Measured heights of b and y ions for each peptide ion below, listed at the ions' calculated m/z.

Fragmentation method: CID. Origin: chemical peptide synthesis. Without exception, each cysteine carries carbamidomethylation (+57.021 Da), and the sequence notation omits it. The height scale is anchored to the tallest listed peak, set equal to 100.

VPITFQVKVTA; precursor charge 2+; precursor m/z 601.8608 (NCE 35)
[191.10, 10] <y2>
[197.13, 7] <b2>
[290.17, 4] <y3>
[310.21, 9] <b3>
[396.73, 1] <y7^2>
[411.26, 9] <b4>
[418.27, 21] <y4>
[457.28, 15] <b8^2>
[503.80, 5] <y9^2>
[506.81, 36] <b9^2>
[517.33, 15] <y5>
[552.33, 100] <y10^2>
[557.34, 57] <b10^2>
[558.33, 9] <b5>
[645.39, 13] <y6>
[686.39, 30] <b6>
[785.46, 42] <b7>
[792.46, 29] <y7>
[893.51, 44] <y8>
[913.55, 26] <b8>
[1006.59, 22] <y9>
[1012.62, 35] <b9>
[1103.65, 6] <y10>
[1113.67, 1] <b10>

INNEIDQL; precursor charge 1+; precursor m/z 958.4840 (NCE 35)
[342.18, 3] <b3>
[375.19, 3] <y3>
[471.22, 56] <b4>
[488.27, 6] <y4>
[584.30, 56] <b5>
[617.31, 6] <y5>
[699.33, 60] <b6>
[731.36, 25] <y6>
[827.39, 100] <b7>
[845.40, 9] <y7>

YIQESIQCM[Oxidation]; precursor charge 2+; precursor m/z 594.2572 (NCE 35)
[277.15, 7] <b2>
[326.08, 46] <y2>
[405.21, 22] <b3>
[454.14, 100] <y3>
[534.26, 33] <b4>
[567.23, 41] <y4>
[621.29, 21] <b5>
[654.26, 26] <y5>
[734.37, 56] <b6>
[783.30, 28] <y6>
[862.43, 48] <b7>
[911.36, 7] <y7>
[1022.46, 15] <b8>

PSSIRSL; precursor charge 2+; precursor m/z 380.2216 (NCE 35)
[132.10, 5] <y1>
[185.09, 28] <b2>
[219.13, 12] <y2>
[244.66, 3] <y4^2>
[271.16, 4] <b5^2>
[272.12, 2] <b3>
[288.18, 1] <y5^2>
[314.67, 8] <b6^2>
[375.24, 9] <y3>
[488.32, 13] <y4>
[541.31, 5] <b5>
[575.35, 100] <y5>
[628.34, 3] <b6>
[662.38, 73] <y6>

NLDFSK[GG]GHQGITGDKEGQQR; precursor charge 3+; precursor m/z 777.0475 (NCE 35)
[228.13, 4] <b2>
[303.18, 2] <y2>
[309.15, 2] <y5^2>
[343.16, 11] <b3>
[373.20, 7] <y6^2>
[431.24, 2] <y3>
[459.23, 4] <y8^2>
[488.26, 20] <y4>
[490.23, 4] <b4>
[507.24, 2] <b8^2>
[509.75, 15] <y9^2>
[566.29, 2] <y10^2>
[577.26, 8] <b5>
[594.80, 13] <y11^2>
[599.78, 1] <b10^2>
[617.30, 14] <y5>
[656.33, 9] <b11^2>
[658.83, 10] <y12^2>
[706.85, 9] <b12^2>
[727.36, 33] <y13^2>
[735.36, 6] <b13^2>
[745.40, 33] <y6>
[755.87, 100] <y14^2>
[792.87, 3] <b14^2>
[819.40, 4] <b6>
[856.92, 9] <b15^2>
[860.42, 7] <y7>
[876.42, 2] <b7>
[876.94, 32] <y15^2>
[917.44, 6] <y8>
[920.46, 58] <y16^2>
[921.44, 25] <b16^2>
[993.99, 31] <y17^2>
[1013.48, 6] <b8>
[1018.49, 16] <y9>
[1051.50, 53] <y18^2>
[1131.58, 2] <y10>
[1141.54, 2] <b9>
[1188.60, 3] <y11>
[1311.64, 4] <b11>
[1316.66, 2] <y12>
[1584.74, 1] <b14>

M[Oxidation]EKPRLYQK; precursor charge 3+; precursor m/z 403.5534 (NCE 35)
[147.11, 19] <y1>
[203.09, 2] <b3^2>
[251.62, 3] <b4^2>
[275.17, 6] <y2>
[276.16, 6] <y4^2>
[277.09, 16] <b2>
[329.67, 18] <b5^2>
[354.21, 8] <y5^2>
[386.21, 53] <b6^2>
[438.23, 8] <y3>
[466.79, 98] <y7^2>
[467.74, 40] <b7^2>
[502.23, 6] <b4>
[531.31, 100] <y8^2>
[551.32, 10] <y4>
[658.33, 27] <b5>
[804.47, 5] <y6>
[934.48, 2] <b7>

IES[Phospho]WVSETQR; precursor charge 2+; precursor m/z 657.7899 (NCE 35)
[243.13, 9] <b2>
[303.18, 7] <y2>
[360.19, 1] <y6^2>
[404.23, 22] <y3>
[410.13, 6] <b3>
[453.23, 2] <y7^2>
[533.27, 23] <y4>
[536.73, 81] <y8^2>
[596.21, 10] <b4>
[601.25, 87] <y9^2>
[620.30, 100] <y5>
[695.28, 7] <b5>
[719.37, 28] <y6>
[782.31, 4] <b6>
[905.45, 9] <y7>
[911.35, 3] <b7>
[1072.45, 38] <y8>
[1140.46, 3] <b9>

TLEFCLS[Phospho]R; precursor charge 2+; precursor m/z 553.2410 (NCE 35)
[175.12, 26] <y1>
[215.14, 79] <b2>
[308.12, 8] <y4^2>
[342.12, 18] <y2>
[344.18, 67] <b3>
[381.65, 14] <y5^2>
[446.18, 40] <y6^2>
[455.20, 51] <y3>
[491.25, 53] <b4>
[502.72, 61] <y7^2>
[615.23, 27] <y4>
[651.28, 32] <b5>
[762.30, 100] <y5>
[764.36, 35] <b6>
[891.34, 89] <y6>
[931.36, 24] <b7>
[1004.43, 1] <y7>

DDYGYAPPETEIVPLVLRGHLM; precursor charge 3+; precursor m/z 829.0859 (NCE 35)
[394.12, 1] <b3>
[451.15, 4] <b4>
[567.84, 1] <y10^2>
[614.21, 13] <b5>
[685.25, 28] <b6>
[852.48, 2] <y15^2>
[901.01, 100] <y16^2>
[936.52, 92] <y17^2>
[1018.06, 14] <y18^2>
[1046.57, 23] <y19^2>

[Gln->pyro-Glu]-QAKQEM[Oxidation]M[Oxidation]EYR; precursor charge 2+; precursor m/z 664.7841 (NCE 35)
[284.64, 2] <b5^2>
[311.17, 27] <b3>
[338.18, 86] <y2>
[381.15, 5] <y5^2>
[431.68, 2] <b7^2>
[439.23, 69] <b4>
[445.67, 3] <y6^2>
[467.22, 33] <y3>
[496.20, 2] <b8^2>
[509.70, 14] <y7^2>
[568.27, 46] <b5>
[573.75, 88] <y8^2>
[577.73, 2] <b9^2>
[609.27, 6] <y9^2>
[614.26, 51] <y4>
[715.31, 17] <b6>
[761.30, 63] <y5>
[862.34, 8] <b7>
[890.34, 100] <y6>
[991.39, 34] <b8>
[1018.40, 57] <y7>
[1154.45, 18] <b9>

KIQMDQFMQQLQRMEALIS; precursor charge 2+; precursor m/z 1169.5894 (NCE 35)
[616.31, 6] <b5>
[744.37, 1] <b6>
[819.44, 4] <y7>
[838.42, 3] <b13^2>
[891.44, 2] <b7>
[903.94, 2] <b14^2>
[947.50, 3] <y8>
[968.47, 14] <b15^2>
[1003.98, 12] <b16^2>
[1022.48, 3] <b8>
[1060.58, 64] <y9>
[1117.07, 100] <b18^2>
[1150.54, 2] <b9>
[1188.64, 2] <y10>
[1278.60, 3] <b10>
[1316.70, 3] <y11>
[1391.68, 3] <b11>
[1447.74, 3] <y12>
[1519.74, 2] <b12>
[1594.81, 2] <y13>
[1675.84, 1] <b13>
[1722.87, 6] <y14>
[1837.89, 1] <y15>
[1968.93, 1] <y16>

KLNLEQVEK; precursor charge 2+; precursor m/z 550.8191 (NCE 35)
[242.19, 8] <b2>
[276.16, 18] <y2>
[299.68, 25] <b5^2>
[356.23, 3] <b3>
[363.71, 2] <b6^2>
[375.22, 13] <y3>
[413.25, 3] <b7^2>
[430.23, 5] <y7^2>
[469.31, 20] <b4>
[477.77, 2] <b8^2>
[486.77, 13] <y8^2>
[503.28, 20] <y4>
[598.36, 15] <b5>
[632.33, 28] <y5>
[726.41, 17] <b6>
[745.41, 27] <y6>
[825.48, 52] <b7>
[859.45, 97] <y7>
[954.53, 62] <b8>
[972.54, 100] <y8>

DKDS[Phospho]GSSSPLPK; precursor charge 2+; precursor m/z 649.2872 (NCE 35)
[244.13, 11] <b2>
[359.16, 3] <b3>
[454.30, 18] <y4>
[470.21, 1] <y9^2>
[526.15, 2] <b4>
[527.73, 3] <y10^2>
[541.33, 1] <y5>
[576.23, 6] <b11^2>
[583.18, 12] <b5>
[591.77, 100] <y11^2>
[628.37, 4] <y6>
[670.21, 1] <b6>
[844.27, 1] <b8>
[939.42, 9] <y9>
[1054.45, 18] <y10>